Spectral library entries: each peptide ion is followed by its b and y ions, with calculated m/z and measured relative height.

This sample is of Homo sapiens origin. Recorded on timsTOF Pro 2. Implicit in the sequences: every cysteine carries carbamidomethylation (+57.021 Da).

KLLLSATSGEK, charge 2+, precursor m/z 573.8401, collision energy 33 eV
333.177/8 <y3>
355.270/64 <b3>
420.209/88 <y4>
468.354/33 <b4>
521.257/22 <y5>
592.294/25 <y6>
626.424/28 <b6>
679.326/100 <y7>
792.410/40 <y8>
905.494/29 <y9>
1018.578/18 <y10>

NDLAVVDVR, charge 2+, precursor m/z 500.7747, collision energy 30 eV
230.077/24 <b2>
274.187/63 <y2>
343.161/39 <b3>
389.214/3 <y3>
414.198/3 <b4>
488.283/40 <y4>
513.267/3 <b5>
587.351/67 <y5>
658.388/100 <y6>
771.472/28 <y7>
886.499/3 <y8>

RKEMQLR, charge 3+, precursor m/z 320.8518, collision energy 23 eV
285.203/36 <b2>
288.203/100 <y2>
414.246/20 <b3>
416.262/73 <y3>
545.286/38 <b4>
547.302/18 <y4>

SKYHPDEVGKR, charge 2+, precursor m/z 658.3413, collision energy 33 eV
459.304/74 <y4>
516.257/63 <b4>
728.336/32 <b6>
800.426/26 <y7>
937.485/100 <y8>

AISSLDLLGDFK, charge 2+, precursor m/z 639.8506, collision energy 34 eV
294.181/32 <y2>
409.208/50 <y3>
466.230/51 <y4>
579.314/50 <y5>
587.304/47 <b6>
692.398/100 <y6>
807.425/15 <y7>
920.509/36 <y8>
1007.541/56 <y9>
1094.573/29 <y10>

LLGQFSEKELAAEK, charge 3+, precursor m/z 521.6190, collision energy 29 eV
276.155/14 <y2>
347.193/40 <y3>
394.729/10 <y7^2+>
418.230/32 <y4>
459.251/20 <y8^2+>
502.767/53 <y9^2+>
531.314/60 <y5>
576.301/36 <y10^2+>
640.330/49 <y11^2+>
660.356/40 <y6>
668.841/100 <y12^2+>
725.383/41 <y13^2+>
788.451/11 <y7>
917.494/21 <y8>
1004.526/9 <y9>
1151.594/21 <y10>

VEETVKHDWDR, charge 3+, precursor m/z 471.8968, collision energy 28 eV
229.118/12 <b2>
290.146/7 <y2>
296.130/5 <y4^2+>
358.161/10 <b3>
364.659/38 <y5^2+>
428.707/14 <y6^2+>
459.209/4 <b4>
469.733/9 <b8^2+>
476.225/60 <y3>
478.241/23 <y7^2+>
528.765/17 <y8^2+>
558.277/5 <b5>
562.772/9 <b9^2+>
591.252/55 <y4>
593.286/31 <y9^2+>
657.807/44 <y10^2+>
728.311/100 <y5>
856.406/27 <y6>
938.458/1 <b8>
955.474/15 <y7>
1056.522/8 <y8>
1185.565/3 <y9>

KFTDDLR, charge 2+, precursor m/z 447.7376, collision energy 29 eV
276.171/34 <b2>
288.203/100 <y2>
377.218/55 <b3>
403.230/44 <y3>
492.245/21 <b4>
607.272/77 <b5>

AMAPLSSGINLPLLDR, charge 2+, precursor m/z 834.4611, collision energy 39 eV
203.085/30 <b2>
274.122/28 <b3>
371.175/37 <b4>
403.230/31 <y3>
484.259/33 <b5>
516.314/18 <y4>
571.291/33 <b6>
613.367/41 <y5>
658.323/34 <b7>
715.344/29 <b8>
726.451/44 <y6>
828.428/33 <b9>
840.494/8 <y7>
953.578/32 <y8>
1010.599/47 <y9>
1055.555/31 <b11>
1097.631/100 <y10>
1184.663/40 <y11>
1297.747/38 <y12>
1394.800/22 <y13>
1465.837/34 <y14>

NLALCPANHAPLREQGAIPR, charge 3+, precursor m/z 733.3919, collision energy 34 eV
228.134/60 <b2>
299.171/69 <b3>
412.255/28 <b4>
568.830/84 <y10^2+>
572.286/39 <b5>
604.349/33 <y11^2+>
729.900/27 <y13^2+>
765.418/10 <y14^2+>
813.945/99 <y15^2+>
854.419/27 <b8>
893.960/100 <y16^2+>
950.502/46 <y17^2+>
986.021/57 <y18^2+>
991.478/10 <b9>
1042.563/21 <y19^2+>
1062.515/11 <b10>

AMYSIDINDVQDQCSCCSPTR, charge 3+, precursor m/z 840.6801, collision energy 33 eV
310.645/76 <y5^2+>
373.219/100 <y3>
434.176/52 <y7^2+>
453.180/14 <b4>
460.251/61 <y4>
566.264/70 <b5>
620.282/35 <y5>
681.291/56 <b6>
780.313/52 <y6>
794.375/58 <b7>
867.345/32 <y7>
1027.375/31 <y8>
1034.430/48 <y17^2+>
1077.946/27 <y18^2+>
1155.434/59 <y9>
1270.461/35 <y10>
1365.599/12 <b12>
1497.588/12 <y12>

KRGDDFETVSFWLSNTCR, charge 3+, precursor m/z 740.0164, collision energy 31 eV
342.225/55 <b3>
375.682/10 <y6^2+>
424.698/37 <b7^2+>
436.197/9 <y3>
457.252/43 <b4>
468.721/35 <y7^2+>
475.222/43 <b8^2+>
524.757/92 <b9^2+>
542.256/58 <y8^2+>
550.240/13 <y4>
568.273/57 <b10^2+>
572.279/43 <b5>
635.306/45 <y10^2+>
637.272/100 <y5>
641.807/8 <b11^2+>
734.846/9 <b12^2+>
750.351/28 <y12^2+>
750.356/9 <y6>
791.388/52 <b13^2+>
834.904/18 <b14^2+>
848.390/42 <b7>
936.436/36 <y7>
949.437/35 <b8>
1048.506/15 <b9>
1083.504/42 <y8>
1135.538/8 <b10>
1170.536/18 <y9>
1269.604/42 <y10>
1282.606/15 <b11>
1468.686/18 <b12>
1499.695/16 <y12>

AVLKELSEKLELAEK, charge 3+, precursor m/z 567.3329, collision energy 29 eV
276.155/23 <y2>
284.197/52 <b3>
347.193/11 <y3>
371.229/31 <b7^2+>
412.292/11 <b4>
415.753/50 <y7^2+>
460.277/96 <y4>
480.274/40 <y8^2+>
523.790/62 <y9^2+>
541.334/100 <b5>
556.340/49 <b10^2+>
580.332/43 <y10^2+>
589.319/54 <y5>
620.861/31 <b11^2+>
644.853/48 <y11^2+>
654.419/38 <b6>
702.403/54 <y6>
708.901/80 <y12^2+>
741.451/23 <b7>
765.443/59 <y13^2+>
830.498/31 <y7>
870.493/13 <b8>
959.541/51 <y8>
1046.573/22 <y9>
1159.657/31 <y10>
1288.699/10 <y11>

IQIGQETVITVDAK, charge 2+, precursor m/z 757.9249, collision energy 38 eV
242.150/88 <b2>
333.177/10 <y3>
355.234/100 <b3>
412.255/10 <b4>
432.245/21 <y4>
533.293/96 <y5>
540.314/50 <b5>
646.377/87 <y6>
669.357/47 <b6>
745.445/56 <y7>
846.493/64 <y8>
869.473/29 <b8>
975.536/39 <y9>
982.557/35 <b9>
1083.604/10 <b10>
1103.594/21 <y10>
1160.616/71 <y11>
1273.700/47 <y12>